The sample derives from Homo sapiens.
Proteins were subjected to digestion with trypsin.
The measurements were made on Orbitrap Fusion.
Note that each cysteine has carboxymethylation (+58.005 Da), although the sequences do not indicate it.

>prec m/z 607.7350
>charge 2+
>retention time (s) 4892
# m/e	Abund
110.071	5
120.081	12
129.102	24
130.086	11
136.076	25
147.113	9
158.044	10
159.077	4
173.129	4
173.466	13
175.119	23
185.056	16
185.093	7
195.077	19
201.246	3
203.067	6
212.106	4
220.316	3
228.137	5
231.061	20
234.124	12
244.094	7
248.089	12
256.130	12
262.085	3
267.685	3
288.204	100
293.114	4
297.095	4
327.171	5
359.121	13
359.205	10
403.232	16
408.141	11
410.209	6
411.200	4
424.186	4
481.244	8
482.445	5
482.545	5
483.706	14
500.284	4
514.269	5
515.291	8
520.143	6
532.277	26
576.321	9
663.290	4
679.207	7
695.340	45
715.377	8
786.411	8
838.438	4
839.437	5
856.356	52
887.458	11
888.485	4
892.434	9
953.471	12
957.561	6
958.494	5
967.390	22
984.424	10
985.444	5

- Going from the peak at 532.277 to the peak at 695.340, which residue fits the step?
  gap=163.063; residue=tyrosine (Y); residue mass=163.063

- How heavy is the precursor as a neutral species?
  The calculation (m/z − 1.00728) × 2 returns 1213.455 Da.

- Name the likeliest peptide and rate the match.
    N(deam)DQCYEDIR: 0.98

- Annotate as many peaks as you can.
  m/z 136.076: Y immonium
m/z 175.119: y1
m/z 203.067: a2
m/z 231.061: b2
m/z 244.094: int. DQ
m/z 288.204: y2
m/z 293.114: int. YE
m/z 359.121: b3
m/z 403.232: y3
m/z 408.141: int. YED
m/z 483.706: y7-H2O²⁺
m/z 514.269: y4-H2O
m/z 520.143: b4
m/z 532.277: y4
m/z 695.340: y5
m/z 856.356: y6
m/z 967.390: y7-NH3
m/z 984.424: y7

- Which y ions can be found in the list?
  y1, y2, y3, y4, y5, y6 and y7.

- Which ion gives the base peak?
  That peak, m/z 288.204, is y2: the last 2 residues (IR), charge 1+.

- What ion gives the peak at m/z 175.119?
  Peak m/z 175.119 -> y1: the last residue (R), charge 1+.